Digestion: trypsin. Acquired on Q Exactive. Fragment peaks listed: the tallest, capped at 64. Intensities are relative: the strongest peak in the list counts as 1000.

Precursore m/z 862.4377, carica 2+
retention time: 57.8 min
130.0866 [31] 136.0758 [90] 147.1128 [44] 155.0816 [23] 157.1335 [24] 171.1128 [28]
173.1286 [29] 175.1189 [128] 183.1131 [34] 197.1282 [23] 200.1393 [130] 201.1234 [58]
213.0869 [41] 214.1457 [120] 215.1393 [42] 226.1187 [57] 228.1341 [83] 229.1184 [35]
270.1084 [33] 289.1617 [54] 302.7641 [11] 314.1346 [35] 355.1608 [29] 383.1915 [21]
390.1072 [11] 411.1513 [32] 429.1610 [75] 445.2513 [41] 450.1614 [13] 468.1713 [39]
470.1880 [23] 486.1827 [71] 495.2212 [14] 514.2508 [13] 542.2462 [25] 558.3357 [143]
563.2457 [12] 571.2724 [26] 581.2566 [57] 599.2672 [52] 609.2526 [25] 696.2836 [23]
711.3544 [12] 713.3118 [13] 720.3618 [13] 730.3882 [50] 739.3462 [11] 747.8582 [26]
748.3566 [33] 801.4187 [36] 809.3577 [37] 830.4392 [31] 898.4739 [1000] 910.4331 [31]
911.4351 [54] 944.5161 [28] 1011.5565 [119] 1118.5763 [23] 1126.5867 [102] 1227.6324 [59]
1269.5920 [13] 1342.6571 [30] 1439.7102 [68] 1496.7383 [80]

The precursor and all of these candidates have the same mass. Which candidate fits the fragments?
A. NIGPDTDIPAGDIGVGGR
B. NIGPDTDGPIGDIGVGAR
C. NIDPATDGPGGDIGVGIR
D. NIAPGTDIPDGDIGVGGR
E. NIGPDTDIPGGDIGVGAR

A, NIGPDTDIPAGDIGVGGR. Series b and y, matched ions: 16 for A, 10 for B, 3 for C, 7 for D and 12 for E.

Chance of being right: 99%
Annotation: 155.08 is internal GP, 171.11 is internal IG, 175.12 is y1, 200.14 is a2, 201.12 is internal DI-CO, 213.09 is internal PD, 226.12 is internal PAG, 228.13 is b2, 229.12 is internal DI, 270.11 is internal GPD, 289.16 is y3, 314.13 is internal PDT, 383.19 is internal IGPD, 429.16 is internal PDTD, 445.25 is y5, 542.25 is internal PDTDI, 558.34 is y6, 581.26 is b6-NH3, 696.28 is b7-NH3, 711.35 is y15-H2O^2, 713.31 is b7, 720.36 is y15^2, 730.39 is y8, 801.42 is y9, 898.47 is y10, 1011.56 is y11, 1126.59 is y12, 1227.63 is y13, 1342.66 is y14, 1439.71 is y15, 1496.74 is y16